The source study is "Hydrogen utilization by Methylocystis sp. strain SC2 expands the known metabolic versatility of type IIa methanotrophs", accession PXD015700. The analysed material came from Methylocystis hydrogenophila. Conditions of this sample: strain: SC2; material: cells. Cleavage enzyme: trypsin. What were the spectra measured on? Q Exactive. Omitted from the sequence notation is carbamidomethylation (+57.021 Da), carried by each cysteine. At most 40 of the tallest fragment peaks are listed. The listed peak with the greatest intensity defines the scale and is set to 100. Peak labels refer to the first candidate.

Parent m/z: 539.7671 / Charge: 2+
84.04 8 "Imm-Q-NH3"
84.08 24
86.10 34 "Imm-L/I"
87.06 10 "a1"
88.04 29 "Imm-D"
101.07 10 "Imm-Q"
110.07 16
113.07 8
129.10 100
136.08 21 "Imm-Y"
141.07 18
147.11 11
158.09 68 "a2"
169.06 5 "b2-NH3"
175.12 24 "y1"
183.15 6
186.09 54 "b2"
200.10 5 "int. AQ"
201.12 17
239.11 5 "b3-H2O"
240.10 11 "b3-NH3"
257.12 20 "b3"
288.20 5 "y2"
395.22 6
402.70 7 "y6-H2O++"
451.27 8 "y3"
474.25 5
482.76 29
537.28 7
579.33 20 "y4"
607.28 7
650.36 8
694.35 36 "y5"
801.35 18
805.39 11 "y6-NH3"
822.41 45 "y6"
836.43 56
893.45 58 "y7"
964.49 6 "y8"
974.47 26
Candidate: NAAQDQYLR
Chance of being right: 99%
Formula: C45H71N15O16 | Calculated mass: 1077.5203 Da | Mass error: -0.6 ppm | Matched intensity: 58% | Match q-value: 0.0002 | Residues whose order the peaks leave open: none